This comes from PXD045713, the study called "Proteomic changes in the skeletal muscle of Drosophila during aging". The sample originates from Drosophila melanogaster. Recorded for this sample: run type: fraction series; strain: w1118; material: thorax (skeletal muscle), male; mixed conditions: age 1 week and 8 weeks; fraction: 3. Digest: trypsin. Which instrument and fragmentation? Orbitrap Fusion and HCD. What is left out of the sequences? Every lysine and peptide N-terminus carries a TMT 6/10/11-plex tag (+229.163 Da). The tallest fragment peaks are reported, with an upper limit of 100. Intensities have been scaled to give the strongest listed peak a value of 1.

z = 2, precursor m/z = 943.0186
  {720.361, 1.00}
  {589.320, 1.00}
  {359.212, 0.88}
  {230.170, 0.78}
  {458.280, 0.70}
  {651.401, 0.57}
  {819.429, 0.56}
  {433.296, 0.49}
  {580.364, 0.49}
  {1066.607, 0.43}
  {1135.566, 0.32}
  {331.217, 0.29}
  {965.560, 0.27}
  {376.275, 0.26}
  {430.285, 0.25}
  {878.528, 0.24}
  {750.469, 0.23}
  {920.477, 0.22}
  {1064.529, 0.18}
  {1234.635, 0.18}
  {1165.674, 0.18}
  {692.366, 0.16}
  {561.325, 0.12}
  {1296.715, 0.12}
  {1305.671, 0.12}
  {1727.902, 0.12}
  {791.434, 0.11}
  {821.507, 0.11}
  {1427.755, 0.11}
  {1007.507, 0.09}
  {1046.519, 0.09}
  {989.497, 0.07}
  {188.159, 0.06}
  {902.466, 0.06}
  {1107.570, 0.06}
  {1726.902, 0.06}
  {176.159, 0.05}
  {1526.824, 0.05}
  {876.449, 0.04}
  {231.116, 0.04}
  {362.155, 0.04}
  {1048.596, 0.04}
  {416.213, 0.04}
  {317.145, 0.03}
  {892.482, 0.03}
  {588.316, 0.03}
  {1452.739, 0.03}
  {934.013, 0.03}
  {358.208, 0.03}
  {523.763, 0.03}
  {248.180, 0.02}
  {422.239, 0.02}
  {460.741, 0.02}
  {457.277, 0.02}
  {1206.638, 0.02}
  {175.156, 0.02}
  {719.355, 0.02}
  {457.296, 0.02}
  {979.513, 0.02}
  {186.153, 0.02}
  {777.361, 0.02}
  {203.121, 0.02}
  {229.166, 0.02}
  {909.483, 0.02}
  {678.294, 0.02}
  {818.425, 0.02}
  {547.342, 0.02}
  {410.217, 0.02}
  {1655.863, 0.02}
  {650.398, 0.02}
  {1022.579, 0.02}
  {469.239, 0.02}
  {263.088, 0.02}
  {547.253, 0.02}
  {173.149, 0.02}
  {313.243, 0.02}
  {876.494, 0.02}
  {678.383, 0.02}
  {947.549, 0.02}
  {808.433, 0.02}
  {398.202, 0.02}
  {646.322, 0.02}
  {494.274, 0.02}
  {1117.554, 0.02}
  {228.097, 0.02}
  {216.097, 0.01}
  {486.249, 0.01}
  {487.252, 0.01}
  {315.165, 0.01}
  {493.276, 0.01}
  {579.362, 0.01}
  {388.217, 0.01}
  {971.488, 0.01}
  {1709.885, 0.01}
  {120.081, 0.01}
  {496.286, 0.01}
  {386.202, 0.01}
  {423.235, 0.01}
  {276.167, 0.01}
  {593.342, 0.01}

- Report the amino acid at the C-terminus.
  Residue: lysine (K).

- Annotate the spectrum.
  120.08 is imm F, 203.12 is VM-CO internal, 216.10 is SGA internal, 230.17 is cleaved tag, 231.12 is VM internal, 263.09 is MM internal, 315.17 is SGAV internal, 317.15 is TSGA internal, 331.22 is a1, 359.21 is b1, 362.16 is VMM internal, 376.28 is y1, 430.29 is a2, 433.30 is y2, 458.28 is b2, 561.33 is a3, 580.36 is y3, 589.32 is b3, 651.40 is y4, 692.37 is a4, 720.36 is b4, 750.47 is y5, 791.43 is a5, 819.43 is b5, 821.51 is y6, 878.53 is y7, 892.48 is a6, 902.47 is b6-H2O, 920.48 is b6, 934.01 is parent-H2O²⁺, 947.55 is y8-H2O, 965.56 is y8, 979.51 is a7, 989.50 is b7-H2O, 1007.51 is b7, 1046.52 is b8-H2O, 1048.60 is y9-H2O, 1064.53 is b8, 1066.61 is y9, 1107.57 is a9, 1117.55 is b9-H2O, 1135.57 is b9, 1165.67 is y10, 1206.64 is a10, 1234.64 is b10, 1296.72 is y11, 1305.67 is b11, 1427.76 is y12, 1452.74 is b12, 1526.82 is y13

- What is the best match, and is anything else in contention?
  EVMMVTSGAVAFGK
Match confidence: 0.99

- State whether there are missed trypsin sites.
  Zero missed sites.

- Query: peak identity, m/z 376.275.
  Ion: y1. m/z: 376.275. Corresponds to the last residue (K), charge 1+.

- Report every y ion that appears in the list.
  y1, y2, y3, y4, y5, y6, y7, y8, y9, y10, y11, y12 and y13.